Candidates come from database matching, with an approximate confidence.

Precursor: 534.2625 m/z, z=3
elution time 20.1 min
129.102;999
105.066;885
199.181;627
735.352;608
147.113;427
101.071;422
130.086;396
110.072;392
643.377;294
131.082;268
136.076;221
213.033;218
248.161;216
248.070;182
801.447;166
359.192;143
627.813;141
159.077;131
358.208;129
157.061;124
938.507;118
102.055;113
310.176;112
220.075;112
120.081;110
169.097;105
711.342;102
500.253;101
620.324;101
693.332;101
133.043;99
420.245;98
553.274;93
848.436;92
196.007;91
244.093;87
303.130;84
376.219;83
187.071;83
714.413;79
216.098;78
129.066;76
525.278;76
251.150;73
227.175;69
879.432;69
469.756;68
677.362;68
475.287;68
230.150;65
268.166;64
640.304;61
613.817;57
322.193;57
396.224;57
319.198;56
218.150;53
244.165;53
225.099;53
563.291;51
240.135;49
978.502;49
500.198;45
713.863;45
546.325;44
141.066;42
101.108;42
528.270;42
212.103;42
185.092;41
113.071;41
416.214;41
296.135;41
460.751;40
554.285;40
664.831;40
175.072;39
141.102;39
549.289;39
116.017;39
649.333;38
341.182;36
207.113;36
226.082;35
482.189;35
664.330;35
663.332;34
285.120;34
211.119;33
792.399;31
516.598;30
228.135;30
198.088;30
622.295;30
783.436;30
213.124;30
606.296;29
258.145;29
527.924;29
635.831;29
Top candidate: SC[+57.0215]SSQLHSAPAVQTK
Certainty: firm, 99%
Modified residues: carbamidomethylation on C2
Molecular formula: C65H109N21O24S
Theoretical neutral mass: 1599.7675 Da
Mass error: -1.1 ppm
Intensity explained: 44%
Bonds covered: 10 of 14
Source protein: Trifunctional enzyme subunit beta, mitochondrial (Hadhb, Q99JY0)
Position in protein: 28-42
Protein's organism: Mus musculus
Measured neutral mass: 1599.766 Da
Annotation:
129.102  y1-H2O
147.113  y1
101.071  imm. Q
130.086  y1-NH3
110.072  imm. H
643.377  y6
248.161  y2
248.070  b2
801.447  y8
359.192  y3-NH3
358.208  y3-H2O
938.507  y9
220.075  a2
133.043  imm. C(cam)
303.130  int. SSQ
376.219  y3
714.413  y7
469.756  y9^2
677.362  y13^2
475.287  y4
230.150  y2-H2O
268.166  int. PAV
322.193  y6^2
396.224  int. PAVQ
240.135  int. APA
546.325  y5
101.108  imm. K
416.214  int. SSQL
296.135  int. HSA
460.751  y9-H2O^2
285.120  int. SSQ-H2O
783.436  y8-H2O

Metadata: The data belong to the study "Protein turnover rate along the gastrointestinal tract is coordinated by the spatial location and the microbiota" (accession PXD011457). Sample source (organism): Mus musculus. Recorded for this sample: fraction: SAX fraction pH 11. Enzyme used for proteolysis: trypsin. Peptides were fragmented with HCD.